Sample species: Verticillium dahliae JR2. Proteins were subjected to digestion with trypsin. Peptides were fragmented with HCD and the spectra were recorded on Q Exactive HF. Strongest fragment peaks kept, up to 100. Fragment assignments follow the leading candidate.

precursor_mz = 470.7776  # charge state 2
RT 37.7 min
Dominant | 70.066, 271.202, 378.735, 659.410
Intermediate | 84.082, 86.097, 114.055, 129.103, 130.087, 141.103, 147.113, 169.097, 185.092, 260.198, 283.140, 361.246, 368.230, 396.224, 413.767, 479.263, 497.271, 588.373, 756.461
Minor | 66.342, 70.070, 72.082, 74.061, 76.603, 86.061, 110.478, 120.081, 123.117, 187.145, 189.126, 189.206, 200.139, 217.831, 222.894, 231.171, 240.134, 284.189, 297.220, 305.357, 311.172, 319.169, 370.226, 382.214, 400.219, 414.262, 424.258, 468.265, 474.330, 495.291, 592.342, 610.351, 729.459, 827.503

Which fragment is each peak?
147.113 [y1 +K], 260.198 [y2 +I], 361.246 [y3 +T], 474.330 [y4 +I], 588.373 [y5 +N], 659.410 [y6 +A], 756.461 [y7 +P], 378.735 [y7^2], 827.503 [y8 +A], 114.055 [b1 +(+42.01)-A], 185.092 [b2 +A], 129.103 [y1-H2O], 130.087 [y1-NH3], 370.226 [y7-NH3^2], 86.061 [a1], 141.103 [internal AP-CO], 169.097 [internal AP], 240.134 [internal APA], 283.140 [internal PAN], 396.224 [internal PANI], 400.219 [internal ANIT], 497.271 [internal PANIT], 70.066 [imm P], 74.061 [imm T], 84.082 [imm K-NH3], 86.097 [imm L/I]

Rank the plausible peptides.
(+42.01)-AAPANITIK
Reliability: 0.99

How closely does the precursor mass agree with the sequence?
Compared with the calculated m/z (470.7767), the error amounts to +1.8 ppm.